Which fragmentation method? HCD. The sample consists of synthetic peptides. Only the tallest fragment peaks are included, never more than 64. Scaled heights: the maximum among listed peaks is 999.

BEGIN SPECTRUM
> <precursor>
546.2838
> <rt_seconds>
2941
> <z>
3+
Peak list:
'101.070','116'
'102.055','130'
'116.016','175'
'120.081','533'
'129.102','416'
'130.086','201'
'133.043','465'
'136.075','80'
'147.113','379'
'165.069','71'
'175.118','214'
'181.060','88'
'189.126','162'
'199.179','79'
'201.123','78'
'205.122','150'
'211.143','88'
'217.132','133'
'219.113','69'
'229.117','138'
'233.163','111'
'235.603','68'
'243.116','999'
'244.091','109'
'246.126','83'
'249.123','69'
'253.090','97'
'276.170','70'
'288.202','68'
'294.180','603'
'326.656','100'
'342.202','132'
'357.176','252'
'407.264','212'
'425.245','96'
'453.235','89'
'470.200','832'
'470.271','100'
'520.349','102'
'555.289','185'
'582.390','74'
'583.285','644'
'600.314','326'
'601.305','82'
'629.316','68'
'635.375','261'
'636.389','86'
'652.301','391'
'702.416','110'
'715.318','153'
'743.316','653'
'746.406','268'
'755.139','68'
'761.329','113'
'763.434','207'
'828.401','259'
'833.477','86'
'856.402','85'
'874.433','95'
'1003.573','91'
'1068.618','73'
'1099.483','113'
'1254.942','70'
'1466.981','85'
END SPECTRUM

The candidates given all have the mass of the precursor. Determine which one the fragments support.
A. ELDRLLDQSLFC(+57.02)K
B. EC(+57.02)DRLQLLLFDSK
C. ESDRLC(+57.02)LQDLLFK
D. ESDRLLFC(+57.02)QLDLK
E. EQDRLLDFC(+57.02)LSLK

The answer is C. Totals of matched b and y ions: 1 for A, 1 for B, 7 for C, 2 for D and 1 for E.

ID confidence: 0.99
Marked peaks:
| m/z | ion |
|---|---|
| 101.07 | Imm-Q |
| 102.06 | a1 |
| 120.08 | Imm-F |
| 129.10 | y1-H2O |
| 130.09 | y1-NH3 |
| 133.04 | Imm-C(cam) |
| 147.11 | y1 |
| 201.12 | int. DL-CO |
| 229.12 | int. DL |
| 235.60 | b4-H2O++ |
| 244.09 | int. QD |
| 276.17 | y2-H2O |
| 294.18 | y2 |
| 342.20 | int. DLL |
| 357.18 | int. LQD |
| 407.26 | y3 |
| 470.20 | b4-H2O |
| 520.35 | y4 |
| 583.29 | b5-H2O |
| 635.38 | y5 |
| 743.32 | b6-H2O |
| 746.41 | y6-NH3 |
| 761.33 | b6 |
| 763.43 | y6 |
| 856.40 | b7-H2O |
| 1099.48 | b9-H2O |